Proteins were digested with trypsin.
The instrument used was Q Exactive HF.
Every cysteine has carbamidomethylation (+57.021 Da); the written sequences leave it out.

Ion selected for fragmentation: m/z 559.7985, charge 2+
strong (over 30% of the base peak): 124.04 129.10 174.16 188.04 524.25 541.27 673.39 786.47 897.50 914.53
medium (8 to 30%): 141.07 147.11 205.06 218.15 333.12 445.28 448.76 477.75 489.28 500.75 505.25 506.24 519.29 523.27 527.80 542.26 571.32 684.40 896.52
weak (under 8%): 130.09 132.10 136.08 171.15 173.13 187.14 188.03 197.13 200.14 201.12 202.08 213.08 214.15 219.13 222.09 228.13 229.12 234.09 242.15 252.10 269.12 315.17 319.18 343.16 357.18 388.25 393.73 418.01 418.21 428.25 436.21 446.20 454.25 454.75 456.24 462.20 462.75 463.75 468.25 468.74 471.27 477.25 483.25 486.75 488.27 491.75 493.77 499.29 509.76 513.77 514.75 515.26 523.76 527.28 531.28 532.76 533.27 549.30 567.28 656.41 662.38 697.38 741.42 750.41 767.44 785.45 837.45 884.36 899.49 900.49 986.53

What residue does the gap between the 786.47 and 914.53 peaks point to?
The spacing of 128.06 matches glutamine (Q), whose residue mass is 128.06.

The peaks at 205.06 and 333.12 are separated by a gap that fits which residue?
The step is 128.06; glutamine (Q) has residue mass 128.06 and matches it.

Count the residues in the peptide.
A total of 11 residues.

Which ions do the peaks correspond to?
147.11 (y1 +K) | 218.15 (y2 +A) | 388.25 (y4 +GI) | 445.28 (y5 +G) | 673.39 (y7 +DL) | 786.47 (y8 +L) | 914.53 (y9 +Q) | 531.28 (y10^2+ +M[+15.9949]) | 205.06 (b2 +GM[+15.9949]) | 333.12 (b3 +Q) | 446.20 (b4 +L) | 129.10 (y1-H2O) | 130.09 (y1-NH3) | 200.14 (y2-H2O) | 201.12 (y2-NH3) | 428.25 (y5-NH3) | 896.52 (y9-H2O) | 897.50 (y9-NH3) | 448.76 (y9-H2O^2+) | 499.29 (y10-CH4SO^2+) | 141.07 (b2-CH4SO) | 269.12 (b3-CH4SO) | 837.45 (b9-CH4SO) | 418.21 (a4) | 527.80 (parent-CH4SO^2+) | 228.13 (int. LGG) | 242.15 (int. GIA) | 343.16 (int. DLGG) | 357.18 (int. QLD)

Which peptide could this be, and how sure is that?
GM[+15.9949]QLDLGGIAK
Match confidence: 99%
Lower-ranked matches: none close

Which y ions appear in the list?
y1, y2, y4, y5, y7, y8, y9 and y10.

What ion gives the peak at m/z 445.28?
m/z 445.28: y5, the last 5 residues (GGIAK), charge 1+.